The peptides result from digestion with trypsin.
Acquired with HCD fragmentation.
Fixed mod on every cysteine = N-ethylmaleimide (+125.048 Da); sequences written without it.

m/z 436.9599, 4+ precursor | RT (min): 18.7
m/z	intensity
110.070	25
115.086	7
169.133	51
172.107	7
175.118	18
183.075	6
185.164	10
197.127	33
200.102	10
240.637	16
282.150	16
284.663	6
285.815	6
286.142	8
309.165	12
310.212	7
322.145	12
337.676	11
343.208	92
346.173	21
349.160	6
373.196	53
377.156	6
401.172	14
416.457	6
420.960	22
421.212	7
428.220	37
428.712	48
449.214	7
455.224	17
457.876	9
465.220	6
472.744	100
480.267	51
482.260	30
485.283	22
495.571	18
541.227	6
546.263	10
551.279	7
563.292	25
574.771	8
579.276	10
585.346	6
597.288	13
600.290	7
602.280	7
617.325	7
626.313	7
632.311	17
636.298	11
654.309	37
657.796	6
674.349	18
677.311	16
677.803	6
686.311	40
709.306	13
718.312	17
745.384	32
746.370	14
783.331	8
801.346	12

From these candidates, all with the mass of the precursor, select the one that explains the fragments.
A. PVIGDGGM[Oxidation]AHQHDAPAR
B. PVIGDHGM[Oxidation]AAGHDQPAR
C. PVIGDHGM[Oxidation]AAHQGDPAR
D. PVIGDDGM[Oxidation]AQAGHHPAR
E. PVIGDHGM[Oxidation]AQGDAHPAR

D, that is, PVIGDDGM[Oxidation]AQAGHHPAR.

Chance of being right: 0.99
Annotation: y9++ at 472.744, y3+ at 343.208, y7++ at 373.196, a2+ at 169.133, y4+ at 480.267, y8-NH3++ at 428.712, y14-CH4SO++ at 686.311, b7+ at 654.309, b2+ at 197.127, y7+ at 745.384, b5+ at 482.260, H immonium at 110.070, precursor-CH4SO++++ at 420.960, y6+ at 674.349, y1+ at 175.118, y14++ at 718.312, y4++ at 240.637, y14-H2O++ at 709.306, b6+ at 597.288, y5++ at 309.165, b8+ at 801.346, y6++ at 337.676, b7-H2O+ at 636.298, b6-H2O+ at 579.276, int AQ at 200.102, y10++ at 546.263, b8-H2O+ at 783.331, y11++ at 574.771, y5+ at 617.325, b3+ at 310.212, precursor-CH4SO++++ isotope at 421.212, y3++ at 172.107, a7+ at 626.313